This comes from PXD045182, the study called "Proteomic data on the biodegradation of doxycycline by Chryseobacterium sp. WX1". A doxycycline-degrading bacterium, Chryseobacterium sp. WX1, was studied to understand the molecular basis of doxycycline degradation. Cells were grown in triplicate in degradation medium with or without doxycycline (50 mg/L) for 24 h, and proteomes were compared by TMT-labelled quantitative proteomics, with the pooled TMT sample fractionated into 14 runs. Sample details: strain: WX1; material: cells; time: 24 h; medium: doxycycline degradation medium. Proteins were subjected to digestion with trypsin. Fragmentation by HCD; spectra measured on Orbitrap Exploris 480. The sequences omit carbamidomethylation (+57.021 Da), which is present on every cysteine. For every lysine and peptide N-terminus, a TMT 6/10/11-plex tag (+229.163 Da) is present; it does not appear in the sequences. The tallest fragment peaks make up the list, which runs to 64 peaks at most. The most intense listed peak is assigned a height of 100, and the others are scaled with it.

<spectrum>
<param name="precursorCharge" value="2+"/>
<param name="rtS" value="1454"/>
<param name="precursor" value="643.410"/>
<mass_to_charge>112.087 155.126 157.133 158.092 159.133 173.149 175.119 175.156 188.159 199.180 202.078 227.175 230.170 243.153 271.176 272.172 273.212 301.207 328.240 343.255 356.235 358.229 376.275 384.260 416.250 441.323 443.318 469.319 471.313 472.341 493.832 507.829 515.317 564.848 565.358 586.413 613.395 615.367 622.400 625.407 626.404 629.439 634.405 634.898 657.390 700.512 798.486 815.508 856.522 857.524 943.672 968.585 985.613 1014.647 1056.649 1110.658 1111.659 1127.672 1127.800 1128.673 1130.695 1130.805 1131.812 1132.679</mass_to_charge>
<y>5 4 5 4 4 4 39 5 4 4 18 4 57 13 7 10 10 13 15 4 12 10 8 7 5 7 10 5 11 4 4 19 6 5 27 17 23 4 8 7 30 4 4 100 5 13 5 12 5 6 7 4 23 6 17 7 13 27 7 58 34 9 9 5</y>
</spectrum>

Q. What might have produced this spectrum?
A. AGIWKPR (0.98)

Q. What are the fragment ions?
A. {"y1": 175.119, "y2": 272.172, "y4": 815.508, "y6": 985.613, "b1": 301.207, "b2": 358.229, "b3": 471.313, "b4": 657.390, "b5": 1014.647, "b5++": 507.829, "y1-NH3": 158.092, "y4-NH3": 798.486, "y6-NH3": 968.585, "a1": 273.212, "a3": 443.318, "precursor-H2O++": 634.405, "precursor-NH3++": 634.898, "imm. R-NH3": 112.087, "cleaved tag": 230.170}

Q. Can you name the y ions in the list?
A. y1, y2, y4 and y6.

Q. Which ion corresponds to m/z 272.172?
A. m/z 272.172: y2, the last 2 residues (PR), charge 1+.

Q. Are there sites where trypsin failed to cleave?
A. No site was missed.

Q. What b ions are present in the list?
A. b1, b2, b3, b4 and b5.